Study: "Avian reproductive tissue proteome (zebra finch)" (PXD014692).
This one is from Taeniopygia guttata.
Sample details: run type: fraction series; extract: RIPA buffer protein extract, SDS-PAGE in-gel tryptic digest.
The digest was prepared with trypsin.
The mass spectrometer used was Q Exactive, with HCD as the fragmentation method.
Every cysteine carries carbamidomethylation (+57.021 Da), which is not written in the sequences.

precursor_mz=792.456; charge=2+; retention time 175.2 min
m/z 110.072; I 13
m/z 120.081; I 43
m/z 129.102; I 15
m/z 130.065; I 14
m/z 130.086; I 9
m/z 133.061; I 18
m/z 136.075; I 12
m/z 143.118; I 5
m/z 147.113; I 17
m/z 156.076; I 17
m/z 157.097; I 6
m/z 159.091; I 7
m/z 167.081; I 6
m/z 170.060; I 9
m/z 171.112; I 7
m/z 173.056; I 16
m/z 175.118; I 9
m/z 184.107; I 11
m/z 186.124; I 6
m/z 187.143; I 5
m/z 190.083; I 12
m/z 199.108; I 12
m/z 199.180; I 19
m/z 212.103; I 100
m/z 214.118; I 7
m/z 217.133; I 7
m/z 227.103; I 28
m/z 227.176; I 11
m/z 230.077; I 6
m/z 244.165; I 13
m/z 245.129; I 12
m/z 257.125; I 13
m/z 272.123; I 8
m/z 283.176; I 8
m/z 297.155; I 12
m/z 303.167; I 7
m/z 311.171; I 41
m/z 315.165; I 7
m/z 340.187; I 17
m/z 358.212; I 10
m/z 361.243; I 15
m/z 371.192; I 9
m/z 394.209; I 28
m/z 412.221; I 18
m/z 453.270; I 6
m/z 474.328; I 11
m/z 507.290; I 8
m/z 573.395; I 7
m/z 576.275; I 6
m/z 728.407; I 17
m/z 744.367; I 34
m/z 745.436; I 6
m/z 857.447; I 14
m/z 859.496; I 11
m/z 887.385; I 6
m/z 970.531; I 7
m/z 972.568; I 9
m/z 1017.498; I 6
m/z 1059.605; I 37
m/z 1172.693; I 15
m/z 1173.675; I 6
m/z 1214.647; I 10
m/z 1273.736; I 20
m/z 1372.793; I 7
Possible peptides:
#1 PNVTISINGDVITIK (prob. 99%)
Mods: none
Elemental formula: C70H122N18O23
Backbone bonds with an ion: 11 of 14
Protein: Fatty acid binding protein 4 (LOC100223994, H0ZN48)
Position in protein: 39-53
Protein's organism: Taeniopygia guttata
Precursor neutral mass: 1582.897 Da
Order not fixed by the main ion series: P1-N2, G9-D10, T13-I14
Ion assignments:
m/z 110.072; I 13; ann unassigned
m/z 120.081; I 43; ann unassigned
m/z 129.102; I 15; ann y1-H2O
m/z 130.065; I 14; ann unassigned
m/z 130.086; I 9; ann y1-NH3
m/z 133.061; I 18; ann unassigned
m/z 136.075; I 12; ann unassigned
m/z 143.118; I 5; ann unassigned
m/z 147.113; I 17; ann y1
m/z 156.076; I 17; ann unassigned
m/z 157.097; I 6; ann unassigned
m/z 159.091; I 7; ann unassigned
m/z 167.081; I 6; ann unassigned
m/z 170.060; I 9; ann unassigned
m/z 171.112; I 7; ann unassigned
m/z 173.056; I 16; ann int. GD
m/z 175.118; I 9; ann unassigned
m/z 184.107; I 11; ann a2
m/z 186.124; I 6; ann int. NV-CO
m/z 187.143; I 5; ann unassigned
m/z 190.083; I 12; ann unassigned
m/z 199.108; I 12; ann unassigned
m/z 199.180; I 19; ann unassigned
m/z 212.103; I 100; ann b2
m/z 214.118; I 7; ann int. NV
m/z 217.133; I 7; ann unassigned
m/z 227.103; I 28; ann unassigned
m/z 227.176; I 11; ann unassigned
m/z 230.077; I 6; ann unassigned
m/z 244.165; I 13; ann unassigned
m/z 245.129; I 12; ann unassigned
m/z 257.125; I 13; ann unassigned
m/z 272.123; I 8; ann int. GDV
m/z 283.176; I 8; ann a3
m/z 297.155; I 12; ann int. NVT-H2O
m/z 303.167; I 7; ann unassigned
m/z 311.171; I 41; ann b3
m/z 315.165; I 7; ann int. NVT
m/z 340.187; I 17; ann unassigned
m/z 358.212; I 10; ann unassigned
m/z 361.243; I 15; ann y3
m/z 371.192; I 9; ann unassigned
m/z 394.209; I 28; ann b4-H2O
m/z 412.221; I 18; ann b4
m/z 453.270; I 6; ann unassigned
m/z 474.328; I 11; ann y4
m/z 507.290; I 8; ann b5-H2O
m/z 573.395; I 7; ann y5
m/z 576.275; I 6; ann unassigned
m/z 728.407; I 17; ann y7-NH3
m/z 744.367; I 34; ann unassigned
m/z 745.436; I 6; ann y7
m/z 857.447; I 14; ann unassigned
m/z 859.496; I 11; ann y8
m/z 887.385; I 6; ann unassigned
m/z 970.531; I 7; ann unassigned
m/z 972.568; I 9; ann y9
m/z 1017.498; I 6; ann unassigned
m/z 1059.605; I 37; ann y10
m/z 1172.693; I 15; ann y11
m/z 1173.675; I 6; ann unassigned
m/z 1214.647; I 10; ann unassigned
m/z 1273.736; I 20; ann y12
m/z 1372.793; I 7; ann y13